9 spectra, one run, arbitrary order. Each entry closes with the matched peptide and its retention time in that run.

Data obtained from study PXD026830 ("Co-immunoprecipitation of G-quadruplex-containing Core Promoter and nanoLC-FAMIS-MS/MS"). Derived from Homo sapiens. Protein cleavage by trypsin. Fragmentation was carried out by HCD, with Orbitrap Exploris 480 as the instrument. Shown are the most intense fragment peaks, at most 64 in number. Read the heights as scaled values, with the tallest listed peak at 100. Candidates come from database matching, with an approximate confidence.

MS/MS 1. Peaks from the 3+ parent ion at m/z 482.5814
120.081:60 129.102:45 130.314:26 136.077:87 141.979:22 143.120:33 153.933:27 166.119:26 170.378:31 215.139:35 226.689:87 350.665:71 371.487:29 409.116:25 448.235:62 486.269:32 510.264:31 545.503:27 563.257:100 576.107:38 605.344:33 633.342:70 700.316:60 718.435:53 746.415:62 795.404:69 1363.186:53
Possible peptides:
  RLESFLHDSWR (prob. 0.99)
Interpreted peaks: 448.235 y3; 563.257 y4; 700.316 y5; 350.665 y5++; 486.269 b4; 633.342 b5; 746.415 b6; 795.404 y6-H2O; 605.344 a5; 120.081 F immonium
Eluted at 63.8 min

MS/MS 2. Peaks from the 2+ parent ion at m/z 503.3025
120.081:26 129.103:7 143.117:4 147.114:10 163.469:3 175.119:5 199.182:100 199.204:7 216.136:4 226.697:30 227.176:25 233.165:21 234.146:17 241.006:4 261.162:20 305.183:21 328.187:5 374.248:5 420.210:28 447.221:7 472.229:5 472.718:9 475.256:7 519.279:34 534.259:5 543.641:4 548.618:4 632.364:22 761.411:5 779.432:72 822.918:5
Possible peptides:
  LLFVEVASK (prob. 0.98)
Interpreted peaks: 147.114 y1; 234.146 y2; 305.183 y3; 632.364 y6; 779.432 y7; 227.176 b2; 374.248 b3; 129.103 y1-H2O; 216.136 y2-H2O; 199.182 a2; 233.165 LF-CO internal; 261.162 LF internal; 328.187 VEV internal; 475.256 FVEV internal; 120.081 F immonium
Eluted at 120.1 min

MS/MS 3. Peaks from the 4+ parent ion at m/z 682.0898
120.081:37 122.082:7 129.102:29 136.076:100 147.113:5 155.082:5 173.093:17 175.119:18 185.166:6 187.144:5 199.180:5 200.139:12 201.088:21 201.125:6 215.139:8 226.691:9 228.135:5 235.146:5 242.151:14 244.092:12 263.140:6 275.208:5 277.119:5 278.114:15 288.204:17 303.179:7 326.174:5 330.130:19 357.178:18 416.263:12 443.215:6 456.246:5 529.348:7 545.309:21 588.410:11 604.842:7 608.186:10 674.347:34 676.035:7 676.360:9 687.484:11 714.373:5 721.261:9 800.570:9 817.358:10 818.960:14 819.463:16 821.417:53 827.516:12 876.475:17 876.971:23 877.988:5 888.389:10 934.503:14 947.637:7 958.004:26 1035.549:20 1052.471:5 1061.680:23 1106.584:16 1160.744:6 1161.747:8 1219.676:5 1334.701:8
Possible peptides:
  AEEITSDAAYVIQDLATLFEELQR (prob. 0.90)
Interpreted peaks: 175.119 y1; 303.179 y2; 416.263 y3; 545.309 y4; 674.347 y5; 821.417 y6; 934.503 y7; 1035.549 y8; 1106.584 y9; 1219.676 y10; 1334.701 y11; 201.088 b2; 330.130 b3; 443.215 b4; 817.358 b8; 888.389 b9; 173.093 a2; 187.144 IT-CO internal; 215.139 IT internal; 235.146 YV-CO internal; 242.151 IQ internal; 244.092 QD internal; 263.140 YV internal; 277.119 FE internal; 357.178 IQD internal; 456.246 VIQD internal; 120.081 F immonium; 136.076 Y immonium
Eluted at 178.2 min

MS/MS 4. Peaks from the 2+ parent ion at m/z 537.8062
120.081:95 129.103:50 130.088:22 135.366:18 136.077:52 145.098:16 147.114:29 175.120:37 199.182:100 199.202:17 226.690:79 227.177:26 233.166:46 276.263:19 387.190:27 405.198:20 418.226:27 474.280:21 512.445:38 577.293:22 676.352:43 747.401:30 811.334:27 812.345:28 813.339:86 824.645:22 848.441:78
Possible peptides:
  LLTAGTIEEK (prob. 0.99)
Interpreted peaks: 147.114 y1; 405.198 y3; 676.352 y6; 747.401 y7; 848.441 y8; 227.177 b2; 129.103 y1-H2O; 130.088 y1-NH3; 387.190 y3-H2O; 199.182 a2
Eluted at 38.5 min

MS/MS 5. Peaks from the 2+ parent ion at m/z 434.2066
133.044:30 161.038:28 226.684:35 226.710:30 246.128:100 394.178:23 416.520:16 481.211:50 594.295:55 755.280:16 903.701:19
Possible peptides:
  C(cam)LISC(cam)SK (prob. 0.99)
Interpreted peaks: 394.178 y3; 481.211 y4; 594.295 y5; 133.044 a1; 246.128 a2
Eluted at 17.1 min

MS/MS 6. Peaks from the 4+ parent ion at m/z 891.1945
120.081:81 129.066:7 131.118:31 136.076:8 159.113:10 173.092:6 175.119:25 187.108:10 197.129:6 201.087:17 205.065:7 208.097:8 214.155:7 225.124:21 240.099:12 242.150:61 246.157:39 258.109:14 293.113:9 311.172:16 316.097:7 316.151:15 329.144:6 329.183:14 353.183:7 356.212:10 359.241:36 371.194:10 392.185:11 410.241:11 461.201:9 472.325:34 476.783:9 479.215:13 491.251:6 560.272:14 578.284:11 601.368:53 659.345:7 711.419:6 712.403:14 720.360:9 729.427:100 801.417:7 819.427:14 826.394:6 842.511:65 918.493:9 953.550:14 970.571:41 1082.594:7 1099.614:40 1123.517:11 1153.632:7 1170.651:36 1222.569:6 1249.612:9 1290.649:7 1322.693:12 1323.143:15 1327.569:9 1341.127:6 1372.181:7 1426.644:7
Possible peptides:
  LQSVEYVVFDEADRLFEM(ox)GFAEQLQEIIAR (prob. 0.99)
Interpreted peaks: 175.119 y1; 246.157 y2; 359.241 y3; 472.325 y4; 601.368 y5; 729.427 y6; 842.511 y7; 970.571 y8; 1099.614 y9; 1170.651 y10; 1372.181 y23++; 242.150 b2; 329.183 b3; 720.360 b6; 819.427 b7; 918.493 b8; 711.419 y6-H2O; 712.403 y6-NH3; 356.212 y6-H2O++; 953.550 y8-NH3; 476.783 y8-H2O++; 1082.594 y9-NH3; 1153.632 y10-NH3; 225.124 b2-NH3; 311.172 b3-H2O; 410.241 b4-H2O; 801.417 b7-H2O; 214.155 a2; 159.113 SV-CO internal; 173.092 EA-CO internal; 187.108 SV internal; 201.087 EA internal; 205.065 M(ox)G internal; 240.099 EQ-H2O internal; 258.109 EQ internal; 293.113 EY internal; 316.151 SVE internal; 329.144 AEQ internal; 353.183 EQL-H2O internal; 371.194 EQL internal; 392.185 VEY internal; 479.215 SVEY internal; 491.251 VEYV internal; 120.081 F immonium; 136.076 Y immonium
Eluted at 177.8 min

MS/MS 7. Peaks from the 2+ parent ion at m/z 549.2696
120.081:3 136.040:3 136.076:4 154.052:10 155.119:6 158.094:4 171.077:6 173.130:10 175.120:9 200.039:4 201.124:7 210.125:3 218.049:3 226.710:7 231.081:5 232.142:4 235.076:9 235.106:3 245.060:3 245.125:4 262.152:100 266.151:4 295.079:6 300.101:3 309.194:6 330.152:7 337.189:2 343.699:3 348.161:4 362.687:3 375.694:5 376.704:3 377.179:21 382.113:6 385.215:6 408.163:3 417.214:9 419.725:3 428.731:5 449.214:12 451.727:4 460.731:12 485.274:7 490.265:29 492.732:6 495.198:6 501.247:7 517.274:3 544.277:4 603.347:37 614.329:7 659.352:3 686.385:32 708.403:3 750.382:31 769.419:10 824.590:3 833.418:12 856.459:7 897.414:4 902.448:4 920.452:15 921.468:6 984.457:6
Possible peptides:
  LSM(ox)M(ox)LLDSR (prob. 0.99)
Interpreted peaks: 175.120 y1; 262.152 y2; 377.179 y3; 490.265 y4; 603.347 y5; 750.382 y6; 375.694 y6++; 897.414 y7; 449.214 y7++; 984.457 y8; 492.732 y8++; 201.124 b2; 348.161 b3; 495.198 b4; 158.094 y1-NH3; 245.125 y2-NH3; 686.385 y6-CH4SO; 343.699 y6-CH4SO++; 833.418 y7-CH4SO; 417.214 y7-CH4SO++; 920.452 y8-CH4SO; 460.731 y8-CH4SO++; 330.152 b3-H2O; 173.130 a2; 517.274 parent-CH4SO++; 235.076 SM(ox) internal; 295.079 M(ox)M(ox) internal; 382.113 SM(ox)M(ox) internal; 408.163 M(ox)M(ox)L internal
Eluted at 39.3 min

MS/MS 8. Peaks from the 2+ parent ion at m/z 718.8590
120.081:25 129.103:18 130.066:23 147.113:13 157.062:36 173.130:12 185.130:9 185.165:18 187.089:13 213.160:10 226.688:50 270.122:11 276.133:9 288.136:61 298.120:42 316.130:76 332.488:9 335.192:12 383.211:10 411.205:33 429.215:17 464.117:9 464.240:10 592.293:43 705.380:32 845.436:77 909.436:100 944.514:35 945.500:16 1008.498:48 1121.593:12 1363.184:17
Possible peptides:
  EWLVGM(ox)LGAESTK (prob. 0.99)
Interpreted peaks: 147.113 y1; 335.192 y3; 464.240 y4; 592.293 y6; 705.380 y7; 909.436 y9; 1008.498 y10; 1121.593 y11; 316.130 b2; 429.215 b3; 845.436 b7; 129.103 y1-H2O; 944.514 y10-CH4SO; 298.120 b2-H2O; 411.205 b3-H2O; 288.136 a2; 185.165 LV-CO internal; 213.160 LV internal
Eluted at 92.5 min

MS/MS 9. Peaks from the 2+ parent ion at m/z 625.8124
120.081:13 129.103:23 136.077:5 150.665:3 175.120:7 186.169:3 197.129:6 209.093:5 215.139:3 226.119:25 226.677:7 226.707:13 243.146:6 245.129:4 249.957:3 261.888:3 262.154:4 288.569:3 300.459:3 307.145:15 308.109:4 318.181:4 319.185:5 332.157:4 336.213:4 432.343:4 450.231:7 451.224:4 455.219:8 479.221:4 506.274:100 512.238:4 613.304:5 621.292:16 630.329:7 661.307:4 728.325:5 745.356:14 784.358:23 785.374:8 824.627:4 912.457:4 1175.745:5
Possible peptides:
  (pyro)-QLNKYDPFSR (prob. 0.99)
Interpreted peaks: 175.120 y1; 262.154 y2; 506.274 y4; 621.292 y5; 784.358 y6; 912.457 y7; 630.329 b5; 745.356 b6; 245.129 y2-NH3; 450.231 b4-NH3; 613.304 b5-NH3; 728.325 b6-NH3; 197.129 a2; 243.146 NK internal; 120.081 F immonium; 136.077 Y immonium
Eluted at 91.9 min